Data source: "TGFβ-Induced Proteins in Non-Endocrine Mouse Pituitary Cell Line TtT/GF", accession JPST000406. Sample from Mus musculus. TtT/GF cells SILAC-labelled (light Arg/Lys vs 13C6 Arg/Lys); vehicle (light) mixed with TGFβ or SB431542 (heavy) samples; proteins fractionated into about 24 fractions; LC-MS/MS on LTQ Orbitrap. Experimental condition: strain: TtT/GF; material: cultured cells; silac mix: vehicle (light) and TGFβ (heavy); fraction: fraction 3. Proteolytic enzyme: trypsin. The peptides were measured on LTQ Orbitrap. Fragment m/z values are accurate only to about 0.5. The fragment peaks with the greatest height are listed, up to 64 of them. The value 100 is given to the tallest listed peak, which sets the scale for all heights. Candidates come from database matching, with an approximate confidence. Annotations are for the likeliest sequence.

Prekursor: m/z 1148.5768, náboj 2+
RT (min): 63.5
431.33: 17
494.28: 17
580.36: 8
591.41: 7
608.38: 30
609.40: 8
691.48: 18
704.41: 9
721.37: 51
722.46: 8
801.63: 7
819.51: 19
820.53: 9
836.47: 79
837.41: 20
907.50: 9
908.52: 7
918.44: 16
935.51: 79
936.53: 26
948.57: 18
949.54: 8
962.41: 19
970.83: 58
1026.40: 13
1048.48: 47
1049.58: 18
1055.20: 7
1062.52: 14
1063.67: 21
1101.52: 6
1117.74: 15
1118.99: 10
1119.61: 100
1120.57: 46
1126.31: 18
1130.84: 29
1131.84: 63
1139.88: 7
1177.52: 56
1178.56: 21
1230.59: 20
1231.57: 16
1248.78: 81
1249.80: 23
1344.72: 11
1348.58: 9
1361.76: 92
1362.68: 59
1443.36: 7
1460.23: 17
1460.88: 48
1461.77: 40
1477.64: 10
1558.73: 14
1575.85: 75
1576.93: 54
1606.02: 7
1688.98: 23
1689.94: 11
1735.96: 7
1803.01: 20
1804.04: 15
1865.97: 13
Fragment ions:
1248.78 → y(11)
1575.85 → y(14)
1576.93 → y(14)+i
721.37 → b(6)
1048.48 → b(9)
608.38 → b(5)
1688.98 → y(15)
1249.80 → y(11)+i
1803.01 → b(16)-H2O
1230.59 → y(11)-H2O
819.51 → y(7)
691.48 → y(6)
1049.58 → b(9)+i
1231.57 → y(11)-H2O+i
1804.04 → b(16)-H2O+i
1558.73 → y(14)-NH3
1689.94 → y(15)+i
1477.64 → b(13)
704.41 → b(6)-NH3
820.53 → y(7)+i
722.46 → b(6)+i
609.40 → b(5)+i
580.36 → a(5)
1606.02 → b(14)
1139.88 → precursor-H2O^2
591.41 → b(5)-NH3
801.63 → y(7)-H2O
Assignment: GERHKLAQQNPSMQNTEISK [90%]
Molecular formula: C94H158N32O33S; Theoretical neutral mass: 2295.1390 Da; Bonds covered: 5 of 19; Measured neutral mass: 2295.139 Da